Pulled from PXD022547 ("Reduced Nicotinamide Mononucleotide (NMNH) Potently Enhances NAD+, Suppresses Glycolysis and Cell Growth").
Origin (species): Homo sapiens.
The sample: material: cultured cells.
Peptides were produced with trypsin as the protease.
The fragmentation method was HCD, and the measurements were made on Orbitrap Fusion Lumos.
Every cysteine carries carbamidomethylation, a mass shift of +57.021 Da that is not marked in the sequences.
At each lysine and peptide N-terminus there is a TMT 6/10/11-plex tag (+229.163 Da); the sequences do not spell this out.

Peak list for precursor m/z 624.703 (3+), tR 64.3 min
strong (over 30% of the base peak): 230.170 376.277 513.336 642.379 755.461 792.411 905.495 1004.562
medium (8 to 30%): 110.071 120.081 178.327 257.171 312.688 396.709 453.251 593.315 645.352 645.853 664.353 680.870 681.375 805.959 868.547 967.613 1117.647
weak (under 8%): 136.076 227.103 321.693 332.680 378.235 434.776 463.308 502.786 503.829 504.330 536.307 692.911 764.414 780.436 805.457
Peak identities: 792.411: b5, 905.495: b6, 513.336: y2, 376.277: y1, 1004.562: b7, 642.379: y3, 755.461: y4, 230.170: intact tag, 868.547: y5, 593.315: b3, 664.353: b4, 120.081: immonium F, 257.171: y2++, 1117.647: b8, 967.613: y6, 110.071: immonium H, 312.688: y3-H2O++, 378.235: y4++, 321.693: y3++, 764.414: a5, 434.776: y5++
Hits:
- TFDAQIVIIEHK	0.99
Modifications: only the fixed ones | Chemical formula: C81[13C]8H144N18[15N]2O23 | Calculated monoisotopic mass: 1871.0922 Da | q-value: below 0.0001 | From protein: Eukaryotic peptide chain release factor GTP-binding subunit ERF3A (GSPT1, P15170) | Location: 392-403 | Taxon: Homo sapiens | Precursor neutral mass: 1871.087 Da